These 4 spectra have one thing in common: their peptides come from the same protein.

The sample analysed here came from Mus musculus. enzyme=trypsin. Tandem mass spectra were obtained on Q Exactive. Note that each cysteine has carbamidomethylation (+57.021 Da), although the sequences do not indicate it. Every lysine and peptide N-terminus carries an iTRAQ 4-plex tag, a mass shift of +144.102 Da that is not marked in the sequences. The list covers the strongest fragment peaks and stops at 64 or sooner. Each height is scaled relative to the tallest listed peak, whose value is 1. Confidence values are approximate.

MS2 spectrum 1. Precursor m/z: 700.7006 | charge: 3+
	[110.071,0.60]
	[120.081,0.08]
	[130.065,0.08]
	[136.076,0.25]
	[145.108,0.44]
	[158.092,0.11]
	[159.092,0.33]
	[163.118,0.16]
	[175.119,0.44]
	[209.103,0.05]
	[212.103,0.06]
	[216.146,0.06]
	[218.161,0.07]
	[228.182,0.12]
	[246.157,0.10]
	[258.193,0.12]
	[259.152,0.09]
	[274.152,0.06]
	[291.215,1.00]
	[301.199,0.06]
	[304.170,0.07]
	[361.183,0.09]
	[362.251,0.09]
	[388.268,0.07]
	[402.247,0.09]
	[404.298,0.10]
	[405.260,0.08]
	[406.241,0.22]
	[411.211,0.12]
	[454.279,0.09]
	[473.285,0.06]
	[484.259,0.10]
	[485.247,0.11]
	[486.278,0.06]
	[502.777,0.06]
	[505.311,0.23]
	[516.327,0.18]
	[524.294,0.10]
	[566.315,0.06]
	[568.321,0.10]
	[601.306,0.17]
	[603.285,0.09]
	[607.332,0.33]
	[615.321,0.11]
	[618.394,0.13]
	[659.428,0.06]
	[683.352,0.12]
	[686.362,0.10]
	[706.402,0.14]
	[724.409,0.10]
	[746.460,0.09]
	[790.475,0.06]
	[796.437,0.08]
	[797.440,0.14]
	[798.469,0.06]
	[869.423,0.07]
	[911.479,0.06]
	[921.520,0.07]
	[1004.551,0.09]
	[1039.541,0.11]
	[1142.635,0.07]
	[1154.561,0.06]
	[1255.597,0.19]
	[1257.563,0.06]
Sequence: EHLTVWGNANSEIVDK
Confidence in the match: 99%
Peak identities: 291.215 (y1) | 110.071 (Imm-H) | 145.108 (intact tag) | 607.332 (b4-H2O) | 159.092 (Imm-W) | 505.311 (y3) | 406.241 (y2) | 706.402 (b5-H2O) | 618.394 (y4) | 411.211 (b2) | 484.259 (b7++) | 524.294 (b3) | 246.157 (a1) | 724.409 (b5) | 304.170 (b4-H2O++) | 274.152 (b1)

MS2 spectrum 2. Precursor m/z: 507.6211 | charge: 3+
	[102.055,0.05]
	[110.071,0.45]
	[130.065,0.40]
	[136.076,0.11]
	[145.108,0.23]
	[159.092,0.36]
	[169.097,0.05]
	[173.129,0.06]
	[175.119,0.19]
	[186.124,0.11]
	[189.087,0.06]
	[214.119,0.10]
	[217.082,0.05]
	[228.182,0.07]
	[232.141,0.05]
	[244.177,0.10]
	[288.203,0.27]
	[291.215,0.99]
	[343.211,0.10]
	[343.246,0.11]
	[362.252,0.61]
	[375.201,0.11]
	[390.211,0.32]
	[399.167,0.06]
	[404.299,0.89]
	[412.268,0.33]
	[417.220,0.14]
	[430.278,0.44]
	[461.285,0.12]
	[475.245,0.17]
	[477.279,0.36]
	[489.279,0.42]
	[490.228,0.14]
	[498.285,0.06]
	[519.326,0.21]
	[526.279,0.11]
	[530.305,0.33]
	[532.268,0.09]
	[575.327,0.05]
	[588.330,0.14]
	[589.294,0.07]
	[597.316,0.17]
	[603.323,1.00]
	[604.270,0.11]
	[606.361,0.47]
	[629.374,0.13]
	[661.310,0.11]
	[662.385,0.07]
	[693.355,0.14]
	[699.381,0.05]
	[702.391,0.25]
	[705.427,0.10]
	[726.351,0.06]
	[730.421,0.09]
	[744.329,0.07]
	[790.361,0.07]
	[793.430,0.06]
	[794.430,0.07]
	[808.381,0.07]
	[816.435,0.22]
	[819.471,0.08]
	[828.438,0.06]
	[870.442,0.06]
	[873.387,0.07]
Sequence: STGVNVNVSDLK
Confidence in the match: 99%
Peak identities: 603.323 (b5) | 291.215 (y1) | 404.299 (y2) | 606.361 (y4) | 489.279 (b4) | 390.211 (b3) | 702.391 (b6) | 145.108 (intact tag) | 816.435 (b7) | 519.326 (y3) | 461.285 (a4) | 705.427 (y5) | 819.471 (y6) | 232.141 (b1) | 575.327 (a5)

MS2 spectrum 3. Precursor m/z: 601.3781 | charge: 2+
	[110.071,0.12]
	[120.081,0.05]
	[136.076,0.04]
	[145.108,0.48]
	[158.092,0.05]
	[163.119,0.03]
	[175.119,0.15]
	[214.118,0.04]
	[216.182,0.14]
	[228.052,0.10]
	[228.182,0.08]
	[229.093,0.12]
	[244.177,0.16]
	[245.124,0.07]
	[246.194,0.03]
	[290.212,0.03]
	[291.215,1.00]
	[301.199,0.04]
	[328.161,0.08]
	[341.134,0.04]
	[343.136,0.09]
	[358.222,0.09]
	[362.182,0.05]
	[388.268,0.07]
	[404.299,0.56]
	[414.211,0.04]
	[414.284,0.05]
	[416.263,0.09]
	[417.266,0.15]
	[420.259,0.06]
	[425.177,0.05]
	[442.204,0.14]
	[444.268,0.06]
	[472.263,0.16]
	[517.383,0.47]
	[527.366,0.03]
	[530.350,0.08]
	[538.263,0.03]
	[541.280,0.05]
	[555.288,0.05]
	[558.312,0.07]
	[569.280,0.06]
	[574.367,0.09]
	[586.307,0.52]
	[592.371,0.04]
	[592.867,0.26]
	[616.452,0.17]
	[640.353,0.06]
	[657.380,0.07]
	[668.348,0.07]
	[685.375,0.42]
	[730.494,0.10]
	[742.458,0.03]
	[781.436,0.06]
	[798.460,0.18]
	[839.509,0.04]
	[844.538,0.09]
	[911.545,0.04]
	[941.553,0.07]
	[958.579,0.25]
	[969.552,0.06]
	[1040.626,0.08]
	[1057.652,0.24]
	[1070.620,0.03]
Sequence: VNNNVLIK
Confidence in the match: 99%
Peak identities: 291.215 (y1) | 404.299 (y2) | 586.307 (b4) | 145.108 (intact tag) | 517.383 (y3) | 685.375 (b5) | 592.867 (p-NH3++) | 958.579 (y7) | 798.460 (b6) | 616.452 (y4) | 244.177 (b1) | 472.263 (b3) | 442.204 (internal NNNV) | 216.182 (a1) | 229.093 (internal NN) | 730.494 (y5) | 358.222 (b2) | 343.136 (internal NNN) | 844.538 (y6) | 328.161 (internal NNV) | 941.553 (y7-NH3) | 668.348 (b5-NH3) | 657.380 (a5) | 558.312 (a4) | 569.280 (b4-NH3) | 444.268 (a3) | 781.436 (b6-NH3) | 911.545 (b7) | 214.118 (internal NV) | 592.371 (p-H2O++)

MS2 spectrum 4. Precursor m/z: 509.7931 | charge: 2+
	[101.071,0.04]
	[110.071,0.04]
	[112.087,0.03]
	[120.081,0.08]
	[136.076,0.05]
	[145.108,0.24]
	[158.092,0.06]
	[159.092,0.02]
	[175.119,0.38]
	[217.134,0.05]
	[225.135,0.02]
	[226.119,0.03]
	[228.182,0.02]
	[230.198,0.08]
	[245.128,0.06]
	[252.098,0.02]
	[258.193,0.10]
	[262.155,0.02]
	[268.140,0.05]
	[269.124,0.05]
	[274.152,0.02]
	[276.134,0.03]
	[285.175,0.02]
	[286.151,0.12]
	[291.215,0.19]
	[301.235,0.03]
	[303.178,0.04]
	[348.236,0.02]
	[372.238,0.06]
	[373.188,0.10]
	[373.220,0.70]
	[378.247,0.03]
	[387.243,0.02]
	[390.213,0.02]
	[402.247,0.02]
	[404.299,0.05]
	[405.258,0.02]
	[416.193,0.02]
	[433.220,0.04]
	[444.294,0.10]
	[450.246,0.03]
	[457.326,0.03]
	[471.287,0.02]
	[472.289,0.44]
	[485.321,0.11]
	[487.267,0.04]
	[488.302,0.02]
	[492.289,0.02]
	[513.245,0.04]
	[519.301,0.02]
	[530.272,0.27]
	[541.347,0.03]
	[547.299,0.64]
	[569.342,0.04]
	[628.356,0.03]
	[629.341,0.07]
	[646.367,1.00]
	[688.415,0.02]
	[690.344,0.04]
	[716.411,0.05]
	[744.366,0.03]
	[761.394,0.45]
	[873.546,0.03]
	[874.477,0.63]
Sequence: LDVPFQR
Confidence in the match: 99%
Peak identities: 646.367 (y5) | 373.220 (b2) | 547.299 (y4) | 761.394 (y6) | 472.289 (b3) | 175.119 (y1) | 530.272 (y4-NH3) | 145.108 (intact tag) | 286.151 (y2-NH3) | 444.294 (a3) | 258.193 (b1) | 373.188 (internal PFQ) | 120.081 (Imm-F) | 230.198 (a1) | 629.341 (y5-NH3) | 245.128 (internal PF) | 158.092 (y1-NH3) | 217.134 (internal PF-CO) | 716.411 (b5) | 303.178 (y2) | 433.220 (y3-NH3) | 101.071 (Imm-Q) | 569.342 (b4) | 450.246 (y3) | 276.134 (internal FQ) | 541.347 (a4) | 744.366 (y6-NH3) | 112.087 (Imm-R-NH3) | 688.415 (a5) | 274.152 (y4++)

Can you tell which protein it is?
Lysophospholipase D GDPD1 (Gdpd1, Q9CRY7).

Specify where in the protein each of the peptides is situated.
STGVNVNVSDLK (94-105), LDVPFQR (116-122), VNNNVLIK (154-161), EHLTVWGNANSEIVDK (173-188).

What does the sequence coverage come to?
In residues: 43 of 314, or 14%.